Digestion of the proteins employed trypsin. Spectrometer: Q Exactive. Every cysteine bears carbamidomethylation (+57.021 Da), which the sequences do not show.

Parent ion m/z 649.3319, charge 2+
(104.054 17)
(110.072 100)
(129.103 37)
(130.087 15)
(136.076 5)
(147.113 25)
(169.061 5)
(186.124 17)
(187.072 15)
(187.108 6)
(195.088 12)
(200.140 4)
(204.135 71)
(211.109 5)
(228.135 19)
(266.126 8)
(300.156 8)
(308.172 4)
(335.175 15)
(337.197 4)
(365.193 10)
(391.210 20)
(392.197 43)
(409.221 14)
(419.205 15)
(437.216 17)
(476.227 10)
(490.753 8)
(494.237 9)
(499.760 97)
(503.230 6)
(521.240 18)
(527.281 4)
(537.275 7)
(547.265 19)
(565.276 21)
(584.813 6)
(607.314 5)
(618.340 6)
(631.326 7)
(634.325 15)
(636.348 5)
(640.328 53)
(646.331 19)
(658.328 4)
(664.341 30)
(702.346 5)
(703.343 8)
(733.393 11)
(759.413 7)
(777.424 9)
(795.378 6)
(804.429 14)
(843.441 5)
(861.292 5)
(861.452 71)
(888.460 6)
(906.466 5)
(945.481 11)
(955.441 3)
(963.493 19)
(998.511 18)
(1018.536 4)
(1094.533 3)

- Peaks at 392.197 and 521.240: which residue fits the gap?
  The difference is 129.043, which corresponds to glutamate (E), residue mass 129.043.

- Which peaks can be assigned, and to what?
  104.054,imm. M
110.072,imm. H
129.103,y1-18
130.087,y1-17
147.113,y1
169.061,b2-18
186.124,y2-18
187.072,b2
187.108,y2-17
195.088,internal HG
204.135,y2
228.135,internal GAV
266.126,internal HGA
300.156,b3
308.172,internal GIH
335.175,y3
365.193,internal GIHG
392.197,y4
409.221,a4
419.205,b4-18
437.216,b4
476.227,b5-18
490.753,y10-18^2+
494.237,b5
499.760,y10^2+
503.230,y5-18
521.240,y5
547.265,b6-18
565.276,b6
584.813,y12^2+
634.325,y6
636.348,a7
640.328,prec-18^2+
646.331,b7-18
664.341,b7
733.393,y7
759.413,b8-18
777.424,b8
804.429,y8
843.441,y9-18
861.452,y9
888.460,b9-18
906.466,b9
945.481,b10-18
963.493,b10
998.511,y10
1094.533,b11

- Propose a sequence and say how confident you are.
  1. EGIHGAVLEGMGK (confidence 99%)

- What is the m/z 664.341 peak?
  The ion at m/z 664.341 is b7, corresponding to the first 7 residues (EGIHGAV), charge 1+.